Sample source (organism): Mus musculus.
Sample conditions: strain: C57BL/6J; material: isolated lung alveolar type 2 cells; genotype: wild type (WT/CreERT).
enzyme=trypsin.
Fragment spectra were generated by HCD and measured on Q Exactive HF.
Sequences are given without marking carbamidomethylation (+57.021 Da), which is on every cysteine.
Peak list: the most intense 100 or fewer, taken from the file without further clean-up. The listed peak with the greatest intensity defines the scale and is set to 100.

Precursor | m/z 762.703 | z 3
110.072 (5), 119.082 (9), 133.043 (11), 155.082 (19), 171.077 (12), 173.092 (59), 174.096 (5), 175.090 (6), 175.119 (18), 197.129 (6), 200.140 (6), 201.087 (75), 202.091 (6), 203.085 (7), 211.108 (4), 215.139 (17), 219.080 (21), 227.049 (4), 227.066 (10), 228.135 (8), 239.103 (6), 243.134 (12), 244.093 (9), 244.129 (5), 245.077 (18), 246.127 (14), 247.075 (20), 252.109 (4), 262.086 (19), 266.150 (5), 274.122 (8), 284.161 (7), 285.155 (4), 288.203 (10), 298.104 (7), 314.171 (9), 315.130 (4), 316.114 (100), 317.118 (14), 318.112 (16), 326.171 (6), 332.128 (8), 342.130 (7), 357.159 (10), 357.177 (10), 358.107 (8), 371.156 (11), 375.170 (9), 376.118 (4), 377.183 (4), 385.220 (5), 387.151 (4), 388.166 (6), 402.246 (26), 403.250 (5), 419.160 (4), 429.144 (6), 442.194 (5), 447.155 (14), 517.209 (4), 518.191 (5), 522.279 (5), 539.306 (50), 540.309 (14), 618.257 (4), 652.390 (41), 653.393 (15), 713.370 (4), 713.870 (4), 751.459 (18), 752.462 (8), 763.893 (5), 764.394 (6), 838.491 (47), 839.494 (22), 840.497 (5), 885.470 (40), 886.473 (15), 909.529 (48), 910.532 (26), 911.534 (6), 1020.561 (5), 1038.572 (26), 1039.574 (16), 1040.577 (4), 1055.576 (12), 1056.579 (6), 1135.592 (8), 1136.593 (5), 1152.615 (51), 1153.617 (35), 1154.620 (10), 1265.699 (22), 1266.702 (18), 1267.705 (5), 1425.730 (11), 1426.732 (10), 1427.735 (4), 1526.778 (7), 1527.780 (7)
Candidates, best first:
1) AEDMAELTCLNEASVLHNLR, 0.99
PTMs: only the fixed ones
Elemental formula: C94H156N28O34S2
Explained intensity: 86%
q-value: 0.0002
Observed mass: 2285.087 Da
Residues the ladder does not order: A1-E2, E6-L7
Peak annotations: 110.072 [immonium H], 133.043 [immonium C(cam)], 173.092 [a2], 174.096 [a2 13C], 175.090 [int. MA-CO], 175.119 [y1], 197.129 [int. LT-H2O], 200.140 [int. LN-CO], 201.087 [b2], 202.091 [b2 13C], 203.085 [int. MA], 215.139 [int. LT], 219.080 [int. DM-CO], 227.066 [int. ED-H2O], 228.135 [int. LN], 243.134 [int. EL], 244.093 [int. NE], 245.077 [int. ED], 246.127 [int. CL-CO], 247.075 [int. DM], 252.109 [int. HN], 262.086 [int. TC], 274.122 [int. CL], 288.203 [y2], 298.104 [b3-H2O], 314.171 [int. AEL], 315.130 [int. NEA], 316.114 [b3], 317.118 [b3 13C], 318.112 [int. DMA], 332.128 [int. MAE], 357.159 [int. LTC-H2O], 357.177 [int. LNE], 358.107 [int. EDM-H2O], 375.170 [int. LTC], 376.118 [int. EDM], 385.220 [y3-NH3], 388.166 [int. CLN], 402.246 [y3], 403.250 [y3 13C], 419.160 [a4], 429.144 [b4-H2O], 447.155 [b4], 517.209 [int. CLNE], 518.191 [b5], 522.279 [y4-NH3], 539.306 [y4], 540.309 [y4 13C], 652.390 [y5], 653.393 [y5 13C], 713.370 [y12^2], 713.870 [y12^2 13C], 751.459 [y6], 752.462 [y6 13C], 838.491 [y7], 839.494 [y7 13C], 840.497 [y7 13C2], 909.529 [y8], 910.532 [y8 13C], 911.534 [y8 13C2], 1020.561 [y9-H2O], 1038.572 [y9], 1039.574 [y9 13C], 1040.577 [y9 13C2], 1135.592 [y10-NH3], 1136.593 [y10-NH3 13C], 1152.615 [y10], 1153.617 [y10 13C], 1154.620 [y10 13C2], 1265.699 [y11], 1266.702 [y11 13C], 1267.705 [y11 13C2], 1425.730 [y12], 1426.732 [y12 13C], 1427.735 [y12 13C2], 1526.778 [y13], 1527.780 [y13 13C]